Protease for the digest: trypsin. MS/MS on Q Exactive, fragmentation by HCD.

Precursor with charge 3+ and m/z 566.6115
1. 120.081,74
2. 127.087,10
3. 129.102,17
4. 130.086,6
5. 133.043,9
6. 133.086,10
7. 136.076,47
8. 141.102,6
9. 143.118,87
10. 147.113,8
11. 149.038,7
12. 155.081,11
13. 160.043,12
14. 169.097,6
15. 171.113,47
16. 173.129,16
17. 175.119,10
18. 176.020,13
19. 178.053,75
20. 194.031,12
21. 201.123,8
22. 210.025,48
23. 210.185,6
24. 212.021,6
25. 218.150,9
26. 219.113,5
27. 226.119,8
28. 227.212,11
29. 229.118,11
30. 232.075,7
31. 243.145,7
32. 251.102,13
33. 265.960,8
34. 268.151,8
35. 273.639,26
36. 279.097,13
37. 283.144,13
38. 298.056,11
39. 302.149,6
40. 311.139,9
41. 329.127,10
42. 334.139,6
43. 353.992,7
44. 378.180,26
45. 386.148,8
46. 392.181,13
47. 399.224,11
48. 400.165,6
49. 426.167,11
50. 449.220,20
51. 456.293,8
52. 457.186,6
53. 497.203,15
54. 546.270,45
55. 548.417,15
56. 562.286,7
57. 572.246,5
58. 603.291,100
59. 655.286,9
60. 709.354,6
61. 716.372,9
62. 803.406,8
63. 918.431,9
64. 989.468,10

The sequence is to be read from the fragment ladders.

Charge 3+ and m/z 566.6115 put the neutral mass of the precursor at 1696.813 Da.

From a start of water plus a proton (19.018), the y ions read from the C-terminal end:
y1 147.113: +128.095 = K
y2 218.150: +71.037 = A
y3 378.180: +160.030 = C(+57.02)
y4 449.220: +71.040 = A
y5 546.270: +97.050 = P
y6 603.291: +57.021 = G
y7 716.372: +113.081 = L/I
y8 803.406: +87.034 = S
y9 918.431: +115.025 = D
y10 989.468: +71.037 = A
MH+ minus the last y ion: 708.35 = a gap that this step does not resolve

From a start of one proton (1.007), the b ions read from the N-terminal end:
b2 171.113: +170.106 = a gap, perhaps A + V, or G + L/I
b4 399.224: +228.111 = a gap, perhaps D + L/I, or E + V, or M + P
b5 562.286: +163.062 = Y
b6 709.354: +147.068 = F

From these steps alone: [gap 170.106][gap 228.111]YFADSLGPAC[Carbamidomethyl]AK. L is written for L/I.

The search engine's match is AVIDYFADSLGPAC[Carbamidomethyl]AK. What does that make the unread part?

170.106 = AV (calculated 170.106)
228.111 = ID (calculated 228.111)
The whole peptide comes to 1696.813 Da, against 1696.813 measured.

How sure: 0.99
Interpreted peaks:
147.113 y1
218.150 y2
378.180 y3
449.220 y4
546.270 y5
273.639 y5²⁺
603.291 y6
302.149 y6²⁺
716.372 y7
803.406 y8
918.431 y9
989.468 y10
171.113 b2
399.224 b4
562.286 b5
709.354 b6
129.102 y1-H2O
130.086 y1-NH3
201.123 y2-NH3
143.118 a2
127.087 int. GP-CO
141.102 int. PA-CO
155.081 int. GP
169.097 int. PA
219.113 int. FA
226.119 int. GPA
229.118 int. ID
232.075 int. AC[Carbamidomethyl]
251.102 int. DY-CO
279.097 int. DY
283.144 int. YF-CO
311.139 int. YF
329.127 int. PAC[Carbamidomethyl]
334.139 int. FAD
386.148 int. GPAC[Carbamidomethyl]
392.181 int. IDY
400.165 int. PAC[Carbamidomethyl]A
426.167 int. DYF
497.203 int. DYFA
120.081 F immonium
133.043 C(cam) immonium
136.076 Y immonium